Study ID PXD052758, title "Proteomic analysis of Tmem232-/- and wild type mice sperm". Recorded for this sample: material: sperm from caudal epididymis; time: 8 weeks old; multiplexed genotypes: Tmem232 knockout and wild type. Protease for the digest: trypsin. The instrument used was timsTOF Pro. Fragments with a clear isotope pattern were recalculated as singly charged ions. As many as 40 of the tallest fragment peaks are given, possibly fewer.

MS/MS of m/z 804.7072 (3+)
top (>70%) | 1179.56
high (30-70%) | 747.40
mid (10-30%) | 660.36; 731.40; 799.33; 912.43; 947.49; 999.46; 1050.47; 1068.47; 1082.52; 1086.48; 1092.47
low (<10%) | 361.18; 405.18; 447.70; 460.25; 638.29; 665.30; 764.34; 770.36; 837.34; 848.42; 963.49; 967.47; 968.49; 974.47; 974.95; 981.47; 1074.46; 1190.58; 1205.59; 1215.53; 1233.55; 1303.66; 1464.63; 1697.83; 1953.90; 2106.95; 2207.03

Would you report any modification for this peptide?
None to report.

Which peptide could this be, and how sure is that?
EANAHEFISSFPDGYSTVVGER (confidence 0.99)

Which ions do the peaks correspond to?
y3 (361.18), b8-H2O++ (447.70), y4 (460.25), y6 (660.36), y7 (747.40), b7 (799.33), b8 (912.43), b9 (999.46), b10-H2O (1068.47), y10 (1082.52), b10 (1086.48), y11 (1179.56), b11-H2O (1215.53), b11 (1233.55)

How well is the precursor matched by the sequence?
Against the calculated m/z of 804.7083, the error is -1.3 ppm.

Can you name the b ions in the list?
b7, b8, b9, b10 and b11.